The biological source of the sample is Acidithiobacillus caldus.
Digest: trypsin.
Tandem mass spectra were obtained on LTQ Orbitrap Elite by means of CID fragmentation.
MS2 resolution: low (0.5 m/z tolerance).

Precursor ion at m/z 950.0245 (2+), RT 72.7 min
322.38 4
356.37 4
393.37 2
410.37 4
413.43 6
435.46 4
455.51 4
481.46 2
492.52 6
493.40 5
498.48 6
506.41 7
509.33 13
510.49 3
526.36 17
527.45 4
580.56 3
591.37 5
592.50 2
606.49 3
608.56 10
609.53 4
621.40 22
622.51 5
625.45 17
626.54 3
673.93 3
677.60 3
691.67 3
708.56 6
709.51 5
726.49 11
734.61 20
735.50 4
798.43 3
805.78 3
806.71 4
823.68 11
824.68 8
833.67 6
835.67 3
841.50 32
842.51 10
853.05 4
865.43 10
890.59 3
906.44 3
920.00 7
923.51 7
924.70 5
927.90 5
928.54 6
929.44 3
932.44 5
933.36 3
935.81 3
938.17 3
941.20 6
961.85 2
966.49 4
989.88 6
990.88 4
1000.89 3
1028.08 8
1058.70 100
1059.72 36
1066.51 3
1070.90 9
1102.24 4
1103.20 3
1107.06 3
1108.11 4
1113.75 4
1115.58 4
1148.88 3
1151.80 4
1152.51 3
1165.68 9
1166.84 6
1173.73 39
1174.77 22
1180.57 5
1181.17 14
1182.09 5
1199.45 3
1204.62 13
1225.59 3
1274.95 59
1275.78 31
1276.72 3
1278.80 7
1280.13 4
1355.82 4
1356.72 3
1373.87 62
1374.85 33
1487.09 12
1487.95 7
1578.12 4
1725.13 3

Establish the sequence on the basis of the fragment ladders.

The precursor at m/z 950.0245 with charge 2+ has a neutral mass of 1898.034 Da.

y series, C-terminal end first, starting from the mass of water plus a proton (19.018):
y2 322.38: +303.36 = a gap consistent with F + R, or M(+15.99) + R
y3 435.46: +113.08 = L/I
y4 506.41: +70.95 = A
y5 621.40: +114.99 = D
y6 734.61: +113.21 = L/I
y7 833.67: +99.06 = V
y9 1058.70: +225.03 = a gap consistent with K/Q + P
y10 1173.73: +115.03 = D
y11 1274.95: +101.22 = T
y12 1373.87: +98.92 = V
y13 1487.09: +113.22 = L/I
Subtracting the last y ion from MH+: 411.95 = an open gap

b ladder as read from the N-terminus, with a proton (1.007) as the base:
b? 413.43: +412.42 = an open gap
b? 526.36: +112.93 = L/I
b? 625.45: +99.09 = V
b? 726.49: +101.04 = T
b? 841.50: +115.01 = D
b? 1165.68: +324.18 = an open gap
b? 1278.80: +113.12 = L/I
b? 1725.13: +446.33 = an open gap
From the end of the b ladder to the whole peptide (MH+, less water): 155.90 = R

Between the cleavages of b 1725.13 and y 322.38, by the precursor mass: 147.46 = F

These singly charged ions give only part of the sequence: (412.42 Da)LVTD(225.03 Da)VLDALFR. Leu and Ile weigh the same, so both are written L.

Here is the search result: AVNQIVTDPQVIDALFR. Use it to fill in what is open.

- AVNQ: calculated 412.207, observed 412.42
- PQ: calculated 225.111, observed 225.03
Total: 1898.026 Da calculated, 1898.034 Da from the precursor.

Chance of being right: 99%
Peak identities: 322.38 (y2), 413.43 (b4), 435.46 (y3), 481.46 (y8(2+)), 498.48 (a5), 506.41 (y4), 509.33 (b5-17), 510.49 (b5-17 iso1), 526.36 (b5), 527.45 (b5 iso1), 608.56 (b6-17), 609.53 (b6-17 iso1), 621.40 (y5), 622.51 (y5 iso1), 625.45 (b6), 626.54 (b6 iso1), 708.56 (b7-18), 726.49 (b7), 734.61 (y6), 735.50 (y6 iso1), 833.67 (y7), 841.50 (b8), 842.51 (b8 iso1), 865.43 (y15(2+)), 941.20 (precursor-18(2+)), 1058.70 (y9), 1059.72 (y9 iso1), 1165.68 (b11), 1166.84 (b11 iso1), 1173.73 (y10), 1174.77 (y10 iso1), 1274.95 (y11), 1275.78 (y11 iso1), 1278.80 (b12), 1355.82 (y12-18), 1373.87 (y12), 1374.85 (y12 iso1), 1487.09 (y13), 1487.95 (y13 iso1), 1725.13 (b16)